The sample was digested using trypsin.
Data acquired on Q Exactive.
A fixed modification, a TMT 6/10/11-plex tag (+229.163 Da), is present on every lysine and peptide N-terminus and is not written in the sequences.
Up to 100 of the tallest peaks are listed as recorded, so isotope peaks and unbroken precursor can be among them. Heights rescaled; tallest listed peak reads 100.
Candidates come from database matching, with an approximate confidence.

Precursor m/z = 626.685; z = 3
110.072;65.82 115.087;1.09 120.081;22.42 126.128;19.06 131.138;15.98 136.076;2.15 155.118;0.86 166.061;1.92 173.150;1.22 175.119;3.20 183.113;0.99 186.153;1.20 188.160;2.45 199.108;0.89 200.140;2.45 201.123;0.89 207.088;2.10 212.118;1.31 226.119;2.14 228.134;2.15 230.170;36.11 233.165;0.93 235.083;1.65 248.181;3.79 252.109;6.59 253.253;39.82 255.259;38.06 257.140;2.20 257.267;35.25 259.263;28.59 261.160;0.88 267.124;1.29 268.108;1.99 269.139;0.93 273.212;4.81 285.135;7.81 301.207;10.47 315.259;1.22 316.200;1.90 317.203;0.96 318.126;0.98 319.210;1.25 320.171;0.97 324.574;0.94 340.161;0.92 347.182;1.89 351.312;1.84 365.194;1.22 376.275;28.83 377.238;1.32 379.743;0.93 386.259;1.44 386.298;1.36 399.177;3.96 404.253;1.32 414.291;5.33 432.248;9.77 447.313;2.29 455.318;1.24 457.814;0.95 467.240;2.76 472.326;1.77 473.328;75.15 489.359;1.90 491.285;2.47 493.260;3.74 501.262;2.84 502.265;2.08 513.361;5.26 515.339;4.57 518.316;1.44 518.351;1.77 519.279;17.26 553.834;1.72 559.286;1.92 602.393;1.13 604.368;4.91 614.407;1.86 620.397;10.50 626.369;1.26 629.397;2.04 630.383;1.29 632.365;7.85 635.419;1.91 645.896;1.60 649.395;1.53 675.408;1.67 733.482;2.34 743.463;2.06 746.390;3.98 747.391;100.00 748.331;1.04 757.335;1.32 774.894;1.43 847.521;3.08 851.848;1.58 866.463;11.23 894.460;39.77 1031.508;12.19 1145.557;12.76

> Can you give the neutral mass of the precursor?
That works out to 1877.033 Da: (m/z − 1.00728) × 3.

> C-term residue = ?
K (lysine).

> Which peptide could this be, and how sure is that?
{"AMSIDFHNLFPK": "confident"}

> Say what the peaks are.
110.07 immonium H, 120.08 immonium F, 126.13 reporter, 131.14 reporter, 183.11 int. SI-H2O, 200.14 int. NL-CO, 201.12 int. SI, 228.13 int. NL, 230.17 intact tag, 233.17 int. LF-CO, 252.11 int. HN, 257.14 int. FH-CO, 261.16 int. LF, 273.21 a1, 285.14 int. FH, 301.21 b1, 365.19 int. HNL, 376.28 y1, 399.18 int. FHN, 404.25 a2, 432.25 b2, 455.32 y2-H2O, 473.33 y2, 491.29 a3, 519.28 b3, 604.37 a4, 620.40 y3, 632.37 b4, 733.48 y4, 747.39 b5, 847.52 y5, 866.46 a6, 894.46 b6, 1145.56 b8

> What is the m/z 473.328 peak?
m/z 473.328: y2, the last 2 residues (PK), charge 1+.